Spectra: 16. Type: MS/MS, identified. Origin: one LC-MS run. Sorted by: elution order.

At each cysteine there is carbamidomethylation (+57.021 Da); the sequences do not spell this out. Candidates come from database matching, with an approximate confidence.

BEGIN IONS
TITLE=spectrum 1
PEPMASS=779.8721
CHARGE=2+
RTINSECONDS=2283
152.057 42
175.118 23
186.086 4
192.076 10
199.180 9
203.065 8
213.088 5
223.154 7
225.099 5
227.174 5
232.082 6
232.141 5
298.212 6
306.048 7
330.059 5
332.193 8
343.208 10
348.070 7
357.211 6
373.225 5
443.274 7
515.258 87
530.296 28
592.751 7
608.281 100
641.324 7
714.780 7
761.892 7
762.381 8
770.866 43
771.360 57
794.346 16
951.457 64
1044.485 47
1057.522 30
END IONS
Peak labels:
m/z 175.118: y1
m/z 232.141: y2
m/z 608.281: y6
m/z 794.346: y8
m/z 1044.485: y10
m/z 343.208: b3
m/z 515.258: b5
m/z 951.457: b9
m/z 770.866: precursor-H2O++
m/z 771.360: precursor-NH3++
Putative peptide: VSRGDHIADMGSTGR - 90%

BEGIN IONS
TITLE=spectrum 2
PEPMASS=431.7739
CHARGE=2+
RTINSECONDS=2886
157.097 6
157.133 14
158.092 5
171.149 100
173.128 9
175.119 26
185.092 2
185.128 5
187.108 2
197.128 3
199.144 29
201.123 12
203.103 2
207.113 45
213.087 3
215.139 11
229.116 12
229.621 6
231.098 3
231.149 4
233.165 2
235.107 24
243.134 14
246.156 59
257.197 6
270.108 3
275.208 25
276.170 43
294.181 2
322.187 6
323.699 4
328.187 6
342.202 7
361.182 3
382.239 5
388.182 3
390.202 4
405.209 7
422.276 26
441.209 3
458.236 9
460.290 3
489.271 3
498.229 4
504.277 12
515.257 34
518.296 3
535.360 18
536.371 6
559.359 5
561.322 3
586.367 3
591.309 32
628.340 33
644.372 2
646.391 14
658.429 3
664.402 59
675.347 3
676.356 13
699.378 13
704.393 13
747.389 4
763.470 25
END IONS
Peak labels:
m/z 275.208: y2
m/z 422.276: y3
m/z 535.360: y4
m/z 664.402: y5
m/z 763.470: y6
m/z 382.239: y6++
m/z 199.144: b2
m/z 328.187: b3
m/z 257.197: y2-H2O
m/z 646.391: y5-H2O
m/z 323.699: y5-H2O++
m/z 171.149: a2
m/z 342.202: VEI internal
m/z 390.202: EIF internal
m/z 489.271: VEIF internal
m/z 518.296: EIFK internal
Putative peptide: VVEIFKK - 99%
Further peaks fit a co-eluting peptide: YALGPDAR (2+), giving y1 175.119, b2 235.107, y2 246.156, y3 361.182, y4 458.236, y5 515.257, y6 628.340, y7 699.378

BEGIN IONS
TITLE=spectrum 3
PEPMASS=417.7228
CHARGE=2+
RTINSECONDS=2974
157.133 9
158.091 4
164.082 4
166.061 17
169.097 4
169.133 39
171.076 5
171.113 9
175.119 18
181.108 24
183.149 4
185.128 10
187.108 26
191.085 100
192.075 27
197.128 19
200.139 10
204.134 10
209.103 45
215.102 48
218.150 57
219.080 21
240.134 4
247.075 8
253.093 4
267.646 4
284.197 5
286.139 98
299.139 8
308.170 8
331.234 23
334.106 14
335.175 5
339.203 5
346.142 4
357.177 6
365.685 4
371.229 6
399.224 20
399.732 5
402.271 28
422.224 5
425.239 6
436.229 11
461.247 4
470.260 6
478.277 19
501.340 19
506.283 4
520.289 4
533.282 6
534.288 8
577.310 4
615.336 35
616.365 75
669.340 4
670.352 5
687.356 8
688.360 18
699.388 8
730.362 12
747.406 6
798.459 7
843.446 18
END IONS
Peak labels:
m/z 218.150: y2
m/z 331.234: y3
m/z 402.271: y4
m/z 501.340: y5
m/z 616.365: y6
m/z 747.406: y7
m/z 219.080: b2
m/z 334.106: b3
m/z 200.139: y2-H2O
m/z 191.085: a2
m/z 284.197: VAI internal
m/z 286.139: DVA internal
m/z 346.142: MDV internal
m/z 399.224: DVAI internal
Putative peptide: SMDVAIAK - 99%
Further peaks fit a co-eluting peptide: AHPVLDHGFVR (3+), giving y1 175.119, b2 209.103, y4 478.277, y5 615.336, y6 730.362, y7 843.446

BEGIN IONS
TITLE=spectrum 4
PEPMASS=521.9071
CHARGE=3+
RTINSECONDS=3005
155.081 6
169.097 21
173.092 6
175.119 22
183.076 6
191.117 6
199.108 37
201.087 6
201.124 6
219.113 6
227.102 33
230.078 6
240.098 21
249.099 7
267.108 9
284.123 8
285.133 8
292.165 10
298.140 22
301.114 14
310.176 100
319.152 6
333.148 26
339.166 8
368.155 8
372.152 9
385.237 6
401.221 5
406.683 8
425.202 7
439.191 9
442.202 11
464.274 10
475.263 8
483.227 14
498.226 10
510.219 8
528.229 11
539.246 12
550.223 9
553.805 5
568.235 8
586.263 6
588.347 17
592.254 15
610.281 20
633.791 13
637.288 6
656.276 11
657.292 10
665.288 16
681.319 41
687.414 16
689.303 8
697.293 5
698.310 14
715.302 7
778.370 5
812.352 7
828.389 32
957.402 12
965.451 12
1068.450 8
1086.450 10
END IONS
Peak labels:
m/z 310.176: y2
m/z 425.202: y3
m/z 539.246: y4
m/z 610.281: y5
m/z 681.319: y6
m/z 828.389: y7
m/z 965.451: y8
m/z 483.227: y8++
m/z 633.791: y11++
m/z 698.310: y12++
m/z 498.226: y13+++
m/z 169.097: b2
m/z 298.140: b3
m/z 442.202: b8++
m/z 292.165: y2-H2O
m/z 689.303: y12-H2O++
m/z 301.114: AND internal
m/z 368.155: TEH internal
m/z 372.152: AAND internal
m/z 439.191: ATEH internal
m/z 528.229: PEATE internal
m/z 665.288: PEATEH internal
Putative peptide: APEATEHFAANDYK - 99%

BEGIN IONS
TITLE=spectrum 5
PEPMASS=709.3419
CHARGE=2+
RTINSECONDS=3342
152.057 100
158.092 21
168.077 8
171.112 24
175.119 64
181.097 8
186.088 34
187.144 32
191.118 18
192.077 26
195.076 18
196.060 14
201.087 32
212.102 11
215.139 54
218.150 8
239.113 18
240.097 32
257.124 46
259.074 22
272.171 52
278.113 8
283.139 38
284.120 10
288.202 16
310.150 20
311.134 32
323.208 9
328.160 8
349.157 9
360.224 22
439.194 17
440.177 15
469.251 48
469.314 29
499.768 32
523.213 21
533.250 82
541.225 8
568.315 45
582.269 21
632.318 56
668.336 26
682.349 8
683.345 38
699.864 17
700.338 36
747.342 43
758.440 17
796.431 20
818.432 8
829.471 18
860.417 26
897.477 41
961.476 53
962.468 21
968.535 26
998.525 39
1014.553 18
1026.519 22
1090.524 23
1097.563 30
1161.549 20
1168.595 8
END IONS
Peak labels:
m/z 175.119: y1
m/z 533.250: y4
m/z 632.318: y5
m/z 747.342: y6
m/z 860.417: y7
m/z 961.476: y8
m/z 1090.524: y9
m/z 1161.549: y10
m/z 186.088: b2
m/z 257.124: b3
m/z 328.160: b4
m/z 469.251: y4-CH4SO
m/z 568.315: y5-CH4SO
m/z 683.345: y6-CH4SO
m/z 796.431: y7-CH4SO
m/z 897.477: y8-CH4SO
m/z 1026.519: y9-CH4SO
m/z 1097.563: y10-CH4SO
m/z 1168.595: y11-CH4SO
m/z 168.077: b2-H2O
m/z 239.113: b3-H2O
m/z 240.097: b3-NH3
m/z 310.150: b4-H2O
m/z 311.134: b4-NH3
m/z 439.194: b5-H2O
m/z 440.177: b5-NH3
m/z 541.225: b6-NH3
m/z 158.092: a2
m/z 700.338: precursor-H2O++
Putative peptide: QGAAETLDVPM[Oxidation]NR - 99%

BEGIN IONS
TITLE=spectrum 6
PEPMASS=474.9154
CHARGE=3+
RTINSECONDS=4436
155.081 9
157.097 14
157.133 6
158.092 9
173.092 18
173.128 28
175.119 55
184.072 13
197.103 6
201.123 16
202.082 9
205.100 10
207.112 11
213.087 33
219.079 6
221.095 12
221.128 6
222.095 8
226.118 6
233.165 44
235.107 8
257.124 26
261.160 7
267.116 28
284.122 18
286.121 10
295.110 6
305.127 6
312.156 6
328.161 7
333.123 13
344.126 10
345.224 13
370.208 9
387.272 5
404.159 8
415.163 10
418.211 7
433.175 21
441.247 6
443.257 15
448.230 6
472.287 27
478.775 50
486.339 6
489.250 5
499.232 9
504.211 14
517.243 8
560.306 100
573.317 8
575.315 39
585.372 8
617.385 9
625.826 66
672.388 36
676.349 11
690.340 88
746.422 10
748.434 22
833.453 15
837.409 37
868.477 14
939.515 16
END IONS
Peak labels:
m/z 175.119: y1
m/z 672.388: y5
m/z 443.257: y7++
m/z 478.775: y8++
m/z 560.306: y9++
m/z 625.826: y10++
m/z 676.349: y11++
m/z 173.092: b2
m/z 158.092: y1-NH3
m/z 868.477: y7-NH3
m/z 939.515: y8-NH3
m/z 155.081: b2-H2O
m/z 286.121: b3-H2O
m/z 448.230: YAGR internal
Putative peptide: ATMYAGRPWTIR - 99%
Further peaks fit a co-eluting peptide: LSEMVLVR (2+), giving b2 201.123, y3 387.272, y4 486.339, y6 746.422, y7 833.453

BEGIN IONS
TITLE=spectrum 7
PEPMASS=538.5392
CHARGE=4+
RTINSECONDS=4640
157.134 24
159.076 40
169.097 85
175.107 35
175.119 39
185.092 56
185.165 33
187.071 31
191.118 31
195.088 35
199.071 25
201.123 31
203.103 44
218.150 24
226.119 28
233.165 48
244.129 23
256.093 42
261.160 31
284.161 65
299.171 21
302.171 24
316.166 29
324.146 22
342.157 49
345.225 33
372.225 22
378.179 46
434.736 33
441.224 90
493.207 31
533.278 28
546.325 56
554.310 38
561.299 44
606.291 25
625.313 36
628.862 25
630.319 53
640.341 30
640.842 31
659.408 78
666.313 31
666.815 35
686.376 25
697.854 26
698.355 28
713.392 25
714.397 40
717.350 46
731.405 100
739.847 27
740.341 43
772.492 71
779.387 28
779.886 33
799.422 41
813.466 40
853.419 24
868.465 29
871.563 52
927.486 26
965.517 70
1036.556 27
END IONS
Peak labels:
m/z 218.150: y2
m/z 378.179: y3
m/z 493.207: y4
m/z 606.291: y5
m/z 628.862: y11++
m/z 686.376: y12++
m/z 799.422: y14++
m/z 195.088: b2
m/z 342.157: b3
m/z 441.224: b4
m/z 554.310: b5
m/z 201.123: y2-NH3
m/z 324.146: b3-H2O
Putative peptide: HGFVLPEDKRVPAVIDCAK - 99%
Further peaks fit a co-eluting peptide: TTVILGQLTK (2+), giving b2 203.103, b3 302.171, y5 546.325, y6 659.408, y7 772.492, y8 871.563

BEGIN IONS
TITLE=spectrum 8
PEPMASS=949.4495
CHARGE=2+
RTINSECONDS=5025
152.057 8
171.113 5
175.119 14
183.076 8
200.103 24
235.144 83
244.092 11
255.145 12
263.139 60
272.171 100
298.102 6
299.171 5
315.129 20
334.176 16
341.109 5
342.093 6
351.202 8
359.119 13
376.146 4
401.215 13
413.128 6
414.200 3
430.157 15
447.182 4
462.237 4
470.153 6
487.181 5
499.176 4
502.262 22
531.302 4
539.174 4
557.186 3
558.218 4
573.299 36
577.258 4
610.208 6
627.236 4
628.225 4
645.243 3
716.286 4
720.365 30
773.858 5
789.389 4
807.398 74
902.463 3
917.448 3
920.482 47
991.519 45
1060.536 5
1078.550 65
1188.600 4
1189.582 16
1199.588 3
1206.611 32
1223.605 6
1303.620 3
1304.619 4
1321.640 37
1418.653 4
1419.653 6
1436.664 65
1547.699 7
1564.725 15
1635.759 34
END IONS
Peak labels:
m/z 175.119: y1
m/z 272.171: y2
m/z 401.215: y3
m/z 502.262: y4
m/z 573.299: y5
m/z 720.365: y6
m/z 807.398: y7
m/z 920.482: y8
m/z 991.519: y9
m/z 1078.550: y10
m/z 1206.611: y11
m/z 1321.640: y12
m/z 1436.664: y13
m/z 1564.725: y14
m/z 1635.759: y15
m/z 263.139: b2
m/z 334.176: b3
m/z 462.237: b4
m/z 577.258: b5
m/z 255.145: y2-NH3
m/z 789.389: y7-H2O
m/z 1060.536: y10-H2O
m/z 1188.600: y11-H2O
m/z 1189.582: y11-NH3
m/z 1303.620: y12-H2O
m/z 1304.619: y12-NH3
m/z 1418.653: y13-H2O
m/z 1547.699: y14-NH3
m/z 773.858: y14-H2O++
m/z 235.144: a2
m/z 171.113: VA internal
m/z 200.103: AQ internal
m/z 244.092: QD internal
m/z 299.171: VAQ internal
m/z 315.129: AQD internal
m/z 359.119: QDD internal
m/z 414.200: VAQD internal
m/z 430.157: AQDD internal
m/z 487.181: QDDQ internal
m/z 1419.653: y13-H2O 13C
Putative peptide: YVAQDDQSALSFATEPR - 99%

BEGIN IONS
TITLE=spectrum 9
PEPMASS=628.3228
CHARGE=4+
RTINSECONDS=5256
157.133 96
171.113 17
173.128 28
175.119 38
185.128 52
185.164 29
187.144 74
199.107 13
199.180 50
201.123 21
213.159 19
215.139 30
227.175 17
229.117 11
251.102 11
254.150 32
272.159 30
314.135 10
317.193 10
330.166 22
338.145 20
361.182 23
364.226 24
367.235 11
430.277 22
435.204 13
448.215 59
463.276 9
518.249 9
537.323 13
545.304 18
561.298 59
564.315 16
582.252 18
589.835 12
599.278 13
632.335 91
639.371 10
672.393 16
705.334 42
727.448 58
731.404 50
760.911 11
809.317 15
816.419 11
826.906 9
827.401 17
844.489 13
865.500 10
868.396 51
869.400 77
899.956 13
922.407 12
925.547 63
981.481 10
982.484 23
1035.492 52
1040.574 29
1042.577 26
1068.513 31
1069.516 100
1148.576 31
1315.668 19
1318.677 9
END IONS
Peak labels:
m/z 537.323: y4
m/z 865.500: y7
m/z 589.835: y10++
m/z 639.371: y11++
m/z 760.911: y13++
m/z 899.956: y15++
m/z 599.278: b5
m/z 582.252: b5-NH3
Putative peptide: QQDNLLDYDQVEALAKEHRPK - 90%
Further peaks fit a co-eluting peptide: AISLYCDLAAR (2+), giving y1 175.119, b2 185.128, b3 272.159, y3 317.193, y4 430.277, y5 545.304, y6 705.334, y7 868.396, y8 981.481, y9 1068.513

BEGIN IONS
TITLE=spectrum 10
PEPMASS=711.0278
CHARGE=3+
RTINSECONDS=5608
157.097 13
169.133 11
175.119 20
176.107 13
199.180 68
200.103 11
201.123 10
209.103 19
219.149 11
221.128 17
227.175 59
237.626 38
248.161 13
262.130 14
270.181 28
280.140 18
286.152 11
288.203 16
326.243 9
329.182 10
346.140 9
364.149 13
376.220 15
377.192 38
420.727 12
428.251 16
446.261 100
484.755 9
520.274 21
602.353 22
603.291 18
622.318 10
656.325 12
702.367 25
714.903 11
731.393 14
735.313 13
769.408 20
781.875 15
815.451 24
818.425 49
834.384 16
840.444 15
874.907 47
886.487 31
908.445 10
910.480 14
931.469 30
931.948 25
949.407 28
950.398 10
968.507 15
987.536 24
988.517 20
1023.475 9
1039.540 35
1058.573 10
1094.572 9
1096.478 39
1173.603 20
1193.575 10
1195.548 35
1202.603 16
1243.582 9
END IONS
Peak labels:
m/z 175.119: y1
m/z 288.203: y2
m/z 1243.582: y11
m/z 781.875: y13++
m/z 874.907: y15++
m/z 157.097: b2
m/z 270.181: b3
Putative peptide: GVLLGEYRPADADDEIEIR - 90%
Further peaks fit a co-eluting peptide: HAAPPPPPVEHVWHVAVDGQTSGPFSK (4+), giving b2 209.103, b3 280.140, b4 377.192, y6 622.318, y9 908.445, y10 1023.475, y12 1193.575

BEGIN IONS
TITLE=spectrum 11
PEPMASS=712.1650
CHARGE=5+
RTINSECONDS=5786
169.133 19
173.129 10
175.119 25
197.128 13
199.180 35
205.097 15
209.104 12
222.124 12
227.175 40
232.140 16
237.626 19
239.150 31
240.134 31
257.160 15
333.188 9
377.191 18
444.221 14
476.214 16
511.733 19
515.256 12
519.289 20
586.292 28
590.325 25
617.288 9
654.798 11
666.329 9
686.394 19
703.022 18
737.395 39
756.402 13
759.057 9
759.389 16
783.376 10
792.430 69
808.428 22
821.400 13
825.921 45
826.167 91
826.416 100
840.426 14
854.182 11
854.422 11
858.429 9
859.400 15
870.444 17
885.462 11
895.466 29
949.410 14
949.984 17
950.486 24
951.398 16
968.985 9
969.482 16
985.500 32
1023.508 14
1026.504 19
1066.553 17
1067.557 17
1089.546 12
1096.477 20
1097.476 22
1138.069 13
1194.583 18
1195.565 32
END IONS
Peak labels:
m/z 175.119: y1
m/z 686.394: y11++
m/z 792.430: y13++
m/z 885.462: y15++
m/z 949.984: y16++
m/z 985.500: y17++
m/z 703.022: y18+++
m/z 1089.546: y19++
m/z 1138.069: y20++
m/z 759.057: y20+++
m/z 257.160: b2
m/z 239.150: b2-H2O
m/z 240.134: b2-NH3
m/z 1194.583: b11-NH3
m/z 377.191: APAH internal
m/z 759.389: y20+++ 13C
m/z 950.486: y16++ 13C
Putative peptide: KQPVMRPSDATAPAHAEADPDQERIEIPAFLR - 90%
Further peaks fit a co-eluting peptide: VPVHIYEIDPVNGLAAPDGR (3+), giving b2 197.128, y2 232.140, y4 444.221, y5 515.256, y6 586.292, y8 756.402, y9 870.444, b9 1066.553

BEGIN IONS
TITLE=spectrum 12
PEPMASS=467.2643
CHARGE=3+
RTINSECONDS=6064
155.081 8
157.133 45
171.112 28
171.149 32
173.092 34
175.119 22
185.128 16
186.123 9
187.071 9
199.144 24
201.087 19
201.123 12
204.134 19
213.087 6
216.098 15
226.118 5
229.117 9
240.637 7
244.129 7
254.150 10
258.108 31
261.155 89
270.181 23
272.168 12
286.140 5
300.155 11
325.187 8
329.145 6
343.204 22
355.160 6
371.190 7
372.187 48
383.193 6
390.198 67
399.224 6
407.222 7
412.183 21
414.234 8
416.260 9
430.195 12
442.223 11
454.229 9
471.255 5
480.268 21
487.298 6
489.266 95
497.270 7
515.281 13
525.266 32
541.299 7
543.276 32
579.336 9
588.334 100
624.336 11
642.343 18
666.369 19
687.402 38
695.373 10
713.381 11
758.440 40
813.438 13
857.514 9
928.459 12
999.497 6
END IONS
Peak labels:
m/z 204.134: y2
m/z 261.155: y3
m/z 390.198: y4
m/z 489.266: y5
m/z 588.334: y6
m/z 687.402: y7
m/z 758.440: y8
m/z 857.514: y9
m/z 173.092: b2
m/z 244.129: b3
m/z 430.195: b5
m/z 543.276: b6
m/z 642.343: b7
m/z 713.381: b8
m/z 186.123: y2-H2O
m/z 372.187: y4-H2O
m/z 471.255: y5-H2O
m/z 155.081: b2-H2O
m/z 226.118: b3-H2O
m/z 355.160: b4-H2O
m/z 412.183: b5-H2O
m/z 525.266: b6-H2O
m/z 624.336: b7-H2O
m/z 695.373: b8-H2O
m/z 515.281: a6
m/z 171.112: GL internal
m/z 171.149: VV-CO internal
m/z 187.071: EG internal
m/z 199.144: VV internal
m/z 201.087: AE internal
m/z 201.123: VE-CO internal
m/z 229.117: VE internal
m/z 258.108: AEG internal
m/z 270.181: GLV internal
m/z 286.140: VEG internal
m/z 300.155: EGL internal
m/z 329.145: AAEG internal
m/z 371.190: AEGL internal
m/z 399.224: EGLV internal
Putative peptide: TAAEGLVAVVVEGGK - 99%

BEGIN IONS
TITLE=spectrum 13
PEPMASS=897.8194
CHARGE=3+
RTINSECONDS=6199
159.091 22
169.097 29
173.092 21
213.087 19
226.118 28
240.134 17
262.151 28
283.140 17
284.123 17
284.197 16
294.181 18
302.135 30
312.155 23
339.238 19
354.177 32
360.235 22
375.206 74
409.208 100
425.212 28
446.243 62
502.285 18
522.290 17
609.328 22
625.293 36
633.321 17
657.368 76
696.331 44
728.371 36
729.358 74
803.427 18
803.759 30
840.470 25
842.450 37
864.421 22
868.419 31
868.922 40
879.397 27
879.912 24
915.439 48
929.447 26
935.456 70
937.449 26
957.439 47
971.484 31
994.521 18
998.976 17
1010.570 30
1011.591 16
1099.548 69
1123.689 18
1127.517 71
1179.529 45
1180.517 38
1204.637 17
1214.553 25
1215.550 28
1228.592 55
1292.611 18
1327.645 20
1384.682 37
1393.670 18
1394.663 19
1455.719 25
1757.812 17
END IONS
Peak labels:
m/z 360.235: y3
m/z 657.368: y6
m/z 842.450: y8
m/z 971.484: y9
m/z 1099.548: y11
m/z 1228.592: y12
m/z 1384.682: y14
m/z 1455.719: y15
m/z 1204.637: y23++
m/z 803.427: y23+++
m/z 284.197: b3
m/z 1010.570: b9
m/z 240.134: APA internal
m/z 283.140: NAP internal
m/z 339.238: PLK internal
m/z 354.177: NAPA internal
m/z 803.759: y23+++ 13C
Putative peptide: LGIPLKEQMILAGVEGAENAPAEGRK - 90%

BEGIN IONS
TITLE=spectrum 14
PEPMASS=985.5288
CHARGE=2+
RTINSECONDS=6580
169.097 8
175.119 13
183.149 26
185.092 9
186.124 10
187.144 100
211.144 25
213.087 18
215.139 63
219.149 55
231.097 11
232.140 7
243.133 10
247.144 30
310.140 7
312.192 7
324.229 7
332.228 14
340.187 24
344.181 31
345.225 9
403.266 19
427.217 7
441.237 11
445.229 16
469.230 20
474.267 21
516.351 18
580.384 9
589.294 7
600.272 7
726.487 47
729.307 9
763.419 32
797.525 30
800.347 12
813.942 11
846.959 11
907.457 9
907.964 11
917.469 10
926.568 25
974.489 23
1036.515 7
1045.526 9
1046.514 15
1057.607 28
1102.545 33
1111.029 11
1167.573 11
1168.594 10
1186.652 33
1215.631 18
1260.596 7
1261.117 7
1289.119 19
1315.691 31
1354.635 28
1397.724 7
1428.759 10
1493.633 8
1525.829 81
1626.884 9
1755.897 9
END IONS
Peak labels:
m/z 332.228: y3
m/z 403.266: y4
m/z 516.351: y5
m/z 726.487: y7
m/z 797.525: y8
m/z 926.568: y9
m/z 1057.607: y10
m/z 1186.652: y11
m/z 1315.691: y12
m/z 1525.829: y14
m/z 763.419: y14++
m/z 1626.884: y15
m/z 813.942: y15++
m/z 215.139: b2
m/z 344.181: b3
m/z 445.229: b4
m/z 427.217: b4-H2O
m/z 187.144: a2
m/z 169.097: AP internal
m/z 183.149: PL-CO internal
m/z 186.124: GK internal
m/z 211.144: PL internal
m/z 213.087: ET-H2O internal
m/z 231.097: ET internal
m/z 243.133: IE internal
m/z 312.192: TPL internal
m/z 324.229: PIL internal
m/z 340.187: PLE internal
m/z 441.237: IETP internal
m/z 469.230: PLEE internal
m/z 580.384: PILAGK internal
m/z 600.272: PLEEM internal
m/z 729.307: PLEEME internal
Putative peptide: TIETPLEEMEAPILAGKK - 99%
Further peaks fit a co-eluting peptide: FVMGGELEYDRVNNDLGAGGGTLDEIGR (3+), giving y1 175.119, y2 232.140, b2 247.144, y3 345.225, y4 474.267, y5 589.294, y9 917.469, y10 974.489, y11 1045.526, y12 1102.545, y13 1215.631

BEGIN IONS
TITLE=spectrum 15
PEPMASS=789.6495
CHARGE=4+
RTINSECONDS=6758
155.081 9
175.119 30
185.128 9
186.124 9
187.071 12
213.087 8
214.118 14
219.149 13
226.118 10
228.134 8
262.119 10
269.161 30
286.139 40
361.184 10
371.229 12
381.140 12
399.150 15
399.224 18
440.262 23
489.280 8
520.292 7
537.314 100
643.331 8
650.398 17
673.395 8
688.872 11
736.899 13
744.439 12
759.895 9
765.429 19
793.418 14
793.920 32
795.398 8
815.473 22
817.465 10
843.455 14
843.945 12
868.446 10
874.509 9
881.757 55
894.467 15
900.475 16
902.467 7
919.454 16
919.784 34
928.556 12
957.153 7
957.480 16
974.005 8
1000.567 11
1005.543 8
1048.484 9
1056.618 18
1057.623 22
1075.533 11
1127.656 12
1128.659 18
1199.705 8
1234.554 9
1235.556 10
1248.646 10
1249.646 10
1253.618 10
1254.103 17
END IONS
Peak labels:
m/z 175.119: y1
m/z 440.262: y4
m/z 537.314: y5
m/z 269.161: y5++
m/z 650.398: y6
m/z 765.429: y7
m/z 894.467: y8
m/z 1048.484: b9
m/z 1234.554: b11
m/z 520.292: y5-NH3
m/z 219.149: a2
m/z 1235.556: b11 13C
Putative peptide: VFQGEREMAADNKILGQFNLEDIPPAPR - 90%
Further peaks fit a co-eluting peptide: EGETFNVNGDTAAGAIAAALKADR (3+), giving b2 187.071, y3 361.184, y4 489.280, y6 673.395, y7 744.439, y8 815.473, y9 928.556, y11 1056.618, y12 1127.656

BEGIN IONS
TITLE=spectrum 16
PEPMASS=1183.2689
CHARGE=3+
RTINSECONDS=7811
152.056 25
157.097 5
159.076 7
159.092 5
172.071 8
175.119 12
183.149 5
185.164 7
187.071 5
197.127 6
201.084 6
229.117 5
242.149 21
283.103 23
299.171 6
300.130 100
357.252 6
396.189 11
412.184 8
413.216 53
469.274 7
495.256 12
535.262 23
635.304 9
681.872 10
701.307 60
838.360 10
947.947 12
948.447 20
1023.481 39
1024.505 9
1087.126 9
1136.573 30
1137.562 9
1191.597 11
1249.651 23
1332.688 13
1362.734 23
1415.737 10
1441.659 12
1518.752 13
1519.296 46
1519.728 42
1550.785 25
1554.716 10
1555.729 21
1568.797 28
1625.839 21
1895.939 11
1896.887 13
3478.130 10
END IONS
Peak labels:
m/z 701.307: y7
m/z 838.360: y8
m/z 1023.481: y10
m/z 1136.573: y11
m/z 1249.651: y12
m/z 1362.734: y13
m/z 681.872: y13++
m/z 1550.785: y15
m/z 1332.688: y25++
m/z 1518.752: y29++
m/z 172.071: b2
m/z 300.130: b3
m/z 413.216: b4
m/z 201.084: y2-H2O
m/z 948.447: y9-H2O
m/z 283.103: b3-NH3
m/z 396.189: b4-NH3
m/z 495.256: b5-NH3
m/z 1415.737: b27-NH3++
m/z 157.097: VG internal
m/z 159.076: GT internal
m/z 187.071: GE internal
m/z 229.117: DL internal
m/z 242.149: QL internal
m/z 299.171: GQL internal
m/z 412.184: PGEQ internal
Putative peptide: NGQLVGTVDVDKVTDDDLLGMIILGKHPGEQAEA - 90%

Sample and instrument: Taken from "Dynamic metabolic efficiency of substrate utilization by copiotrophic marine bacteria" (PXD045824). Organisms in this study: Alteromonas macleodii and Ruegeria pomeroyi DSS-3. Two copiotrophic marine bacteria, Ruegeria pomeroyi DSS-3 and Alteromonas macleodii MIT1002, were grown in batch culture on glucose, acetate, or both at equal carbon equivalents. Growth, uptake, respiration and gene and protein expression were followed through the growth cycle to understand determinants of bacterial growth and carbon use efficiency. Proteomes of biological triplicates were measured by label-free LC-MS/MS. Enzymatic digestion was performed using trypsin. Instrument: Orbitrap Fusion.